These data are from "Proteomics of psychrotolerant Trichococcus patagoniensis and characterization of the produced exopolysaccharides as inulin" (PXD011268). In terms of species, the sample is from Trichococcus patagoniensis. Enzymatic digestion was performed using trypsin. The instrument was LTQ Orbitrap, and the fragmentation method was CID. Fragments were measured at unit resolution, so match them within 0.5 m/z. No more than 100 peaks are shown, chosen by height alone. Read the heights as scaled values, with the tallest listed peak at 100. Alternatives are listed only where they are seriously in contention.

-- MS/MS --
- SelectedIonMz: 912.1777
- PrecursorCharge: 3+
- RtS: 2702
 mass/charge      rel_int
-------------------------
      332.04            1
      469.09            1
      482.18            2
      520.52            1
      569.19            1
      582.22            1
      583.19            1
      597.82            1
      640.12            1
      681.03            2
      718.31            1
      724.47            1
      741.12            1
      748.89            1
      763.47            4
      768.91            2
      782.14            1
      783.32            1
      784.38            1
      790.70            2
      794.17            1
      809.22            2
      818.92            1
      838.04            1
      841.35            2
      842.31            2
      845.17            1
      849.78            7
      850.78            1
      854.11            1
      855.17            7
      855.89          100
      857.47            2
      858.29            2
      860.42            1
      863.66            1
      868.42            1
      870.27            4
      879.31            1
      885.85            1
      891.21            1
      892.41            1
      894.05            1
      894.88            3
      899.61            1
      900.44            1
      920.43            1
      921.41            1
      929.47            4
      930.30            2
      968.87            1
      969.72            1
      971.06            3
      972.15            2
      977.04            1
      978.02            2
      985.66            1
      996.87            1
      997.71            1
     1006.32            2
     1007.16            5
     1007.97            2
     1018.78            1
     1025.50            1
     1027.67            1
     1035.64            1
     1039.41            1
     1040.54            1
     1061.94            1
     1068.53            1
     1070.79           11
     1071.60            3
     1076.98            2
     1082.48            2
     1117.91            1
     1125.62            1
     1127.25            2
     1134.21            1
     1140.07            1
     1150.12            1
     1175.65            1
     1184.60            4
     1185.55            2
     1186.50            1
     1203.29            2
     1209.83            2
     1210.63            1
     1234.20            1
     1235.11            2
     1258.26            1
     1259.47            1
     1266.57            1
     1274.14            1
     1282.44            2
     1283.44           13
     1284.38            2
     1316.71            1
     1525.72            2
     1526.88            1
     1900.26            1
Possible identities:
#1 GIPVDIQATTGRPAVETVFTVLHAGGK: 99%
Modified residues: none; Elemental formula: C122H200N34O37; Calculated monoisotopic mass: 2733.4814 Da; Error: +10.9 ppm; Share of listed intensity explained: 49%; Bond coverage: 8 of 26; Protein: DNA gyrase subunit B (gyrB, A0A2T5IIJ3); Protein positions: 86-112; Precursor neutral mass: 2733.511 Da; Residues whose order the peaks leave open: G1-I2, P3-V4, D5-I6, G11-R12, P13-V18, F19-K27
Fragment ions:
855.89  y25^3
1070.79  y21^2
1184.60  y23^2
870.27  y17^2
929.47  y9
763.47  y15^2
971.06  y19^2
1006.32  y20^2
930.30  y9 M+1